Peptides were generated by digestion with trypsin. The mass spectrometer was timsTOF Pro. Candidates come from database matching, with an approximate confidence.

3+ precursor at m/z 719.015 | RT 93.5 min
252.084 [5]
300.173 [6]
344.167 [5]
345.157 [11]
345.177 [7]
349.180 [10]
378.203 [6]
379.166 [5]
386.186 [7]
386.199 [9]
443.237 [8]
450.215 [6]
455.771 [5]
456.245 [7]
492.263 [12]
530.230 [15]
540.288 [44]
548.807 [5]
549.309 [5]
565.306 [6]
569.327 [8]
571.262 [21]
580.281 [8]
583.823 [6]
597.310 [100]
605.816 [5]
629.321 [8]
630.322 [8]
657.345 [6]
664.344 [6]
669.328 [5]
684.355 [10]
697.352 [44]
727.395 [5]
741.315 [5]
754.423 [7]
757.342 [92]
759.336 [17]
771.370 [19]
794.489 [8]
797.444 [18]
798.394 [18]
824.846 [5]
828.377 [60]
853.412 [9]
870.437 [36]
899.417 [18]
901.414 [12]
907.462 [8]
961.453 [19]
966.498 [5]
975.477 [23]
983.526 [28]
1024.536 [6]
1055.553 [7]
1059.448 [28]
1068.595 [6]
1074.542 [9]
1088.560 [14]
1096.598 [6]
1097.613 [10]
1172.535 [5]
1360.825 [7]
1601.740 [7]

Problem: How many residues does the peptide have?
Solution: 20 residues.

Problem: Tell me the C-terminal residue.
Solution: It is arginine (R).

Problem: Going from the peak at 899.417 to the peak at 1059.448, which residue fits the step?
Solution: The distance between the peaks is 160.031, which fits the residue mass of cysteine (C) with carbamidomethylation, 160.031.

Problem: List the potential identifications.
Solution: WVEIQDVILC[Carbamidomethyl]AAC[Carbamidomethyl]GPPGGGR (99%)

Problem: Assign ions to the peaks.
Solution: [(345.16, "LC[Carbamidomethyl]A internal"), (443.24, "y5"), (450.22, "y10++"), (456.25, "IQDV internal"), (530.23, "y11++"), (540.29, "y6"), (580.28, "y7-NH3"), (597.31, "y7"), (757.34, "y8"), (771.37, "b6"), (828.38, "y9"), (853.41, "b7-NH3"), (870.44, "b7"), (899.42, "y10"), (966.50, "b8-NH3"), (983.53, "b8"), (1059.45, "y11"), (1096.60, "b9"), (1172.54, "y12")]